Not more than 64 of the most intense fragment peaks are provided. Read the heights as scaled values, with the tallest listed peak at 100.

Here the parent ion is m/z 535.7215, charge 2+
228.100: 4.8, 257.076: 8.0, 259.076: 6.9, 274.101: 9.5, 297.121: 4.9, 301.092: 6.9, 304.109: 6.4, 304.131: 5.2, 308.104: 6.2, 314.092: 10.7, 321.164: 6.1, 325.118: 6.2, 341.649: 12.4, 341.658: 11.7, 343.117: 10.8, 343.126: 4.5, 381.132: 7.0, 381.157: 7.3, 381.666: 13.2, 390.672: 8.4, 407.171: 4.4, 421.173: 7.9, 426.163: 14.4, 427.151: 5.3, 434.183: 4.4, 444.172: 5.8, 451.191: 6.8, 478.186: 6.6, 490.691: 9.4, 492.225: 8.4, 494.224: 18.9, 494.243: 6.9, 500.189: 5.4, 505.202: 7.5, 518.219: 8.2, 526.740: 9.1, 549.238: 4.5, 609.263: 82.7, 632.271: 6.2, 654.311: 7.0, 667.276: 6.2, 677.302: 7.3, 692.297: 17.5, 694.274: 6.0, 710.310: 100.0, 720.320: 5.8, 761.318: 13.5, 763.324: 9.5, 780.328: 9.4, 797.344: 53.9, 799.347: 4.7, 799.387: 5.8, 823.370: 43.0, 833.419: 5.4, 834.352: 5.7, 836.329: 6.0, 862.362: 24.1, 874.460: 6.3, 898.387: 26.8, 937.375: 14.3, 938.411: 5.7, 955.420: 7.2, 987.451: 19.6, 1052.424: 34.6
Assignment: N(deam)GTSTDFDGR
Confidence: 98%
Mods: deamidation on N1
Calculated mass: 1069.4312 Da
Error: -2.6 ppm
Intensity explained: 40%
Bond coverage: 6 of 9
From protein: TonB-linked outer membrane protein, SusC/RagA family (SAMN05444388_103166, A0A1M5KPX7)
Protein positions: 60-69
Observed mass: 1069.428 Da
Labelled peaks:
m/z 257.08: b3-17
m/z 274.10: b3
m/z 343.13: b4-18
m/z 444.17: b5-18
m/z 494.24: y4
m/z 609.26: y5
m/z 692.30: y6-18
m/z 710.31: y6
m/z 780.33: y7-17
m/z 797.34: y7
m/z 898.39: y8
m/z 955.42: y9

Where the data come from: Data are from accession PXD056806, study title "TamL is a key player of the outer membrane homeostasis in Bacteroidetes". The sample was sourced from Flavobacterium johnsoniae. Experimental condition: medium: CYE medium. Protease used: trypsin. Which instrument? timsTOF Pro.